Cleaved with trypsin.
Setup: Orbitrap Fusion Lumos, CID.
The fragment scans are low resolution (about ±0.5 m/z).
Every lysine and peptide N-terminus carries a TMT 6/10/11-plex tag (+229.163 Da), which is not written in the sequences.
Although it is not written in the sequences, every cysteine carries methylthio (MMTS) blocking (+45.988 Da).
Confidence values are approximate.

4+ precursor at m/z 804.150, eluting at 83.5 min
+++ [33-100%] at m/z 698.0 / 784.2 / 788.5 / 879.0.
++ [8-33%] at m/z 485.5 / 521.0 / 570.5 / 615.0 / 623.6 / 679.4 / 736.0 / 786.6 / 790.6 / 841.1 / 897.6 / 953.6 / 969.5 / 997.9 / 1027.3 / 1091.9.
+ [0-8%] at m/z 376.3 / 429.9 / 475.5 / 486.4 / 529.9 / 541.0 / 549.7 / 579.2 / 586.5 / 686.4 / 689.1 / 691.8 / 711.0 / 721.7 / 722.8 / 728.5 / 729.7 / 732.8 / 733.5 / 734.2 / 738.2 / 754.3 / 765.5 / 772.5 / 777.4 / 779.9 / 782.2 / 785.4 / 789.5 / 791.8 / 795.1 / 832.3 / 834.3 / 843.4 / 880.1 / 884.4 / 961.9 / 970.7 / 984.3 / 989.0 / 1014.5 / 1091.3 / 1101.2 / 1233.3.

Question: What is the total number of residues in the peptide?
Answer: Residues: 24.

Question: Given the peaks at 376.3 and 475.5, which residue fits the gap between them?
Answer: Subtraction gives 99.2, which matches the residue mass of valine (V) (99.1).

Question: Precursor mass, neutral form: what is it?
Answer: First m/z − 1.00728, then × 4: 3212.571 Da.

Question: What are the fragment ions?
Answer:
376.3 → y1 +K
475.5 → y2 +V
615.0 → b9^2+
679.4 → b10^2+ +E
736.0 → b11^2+ +I
786.6 → b12^2+ +T
879.0 → b14^2+ +NA
953.6 → b15^2+ +C
1027.3 → b16^2+ +F
1091.9 → b17^2+ +E
521.0 → b7-H2O^2+
570.5 → b8-H2O^2+

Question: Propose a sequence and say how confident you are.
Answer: AYHEQLSVAEITNACFEPANQM[Oxidation]VK - 99%

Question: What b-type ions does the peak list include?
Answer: b9, b10, b11, b12, b14, b15, b16 and b17.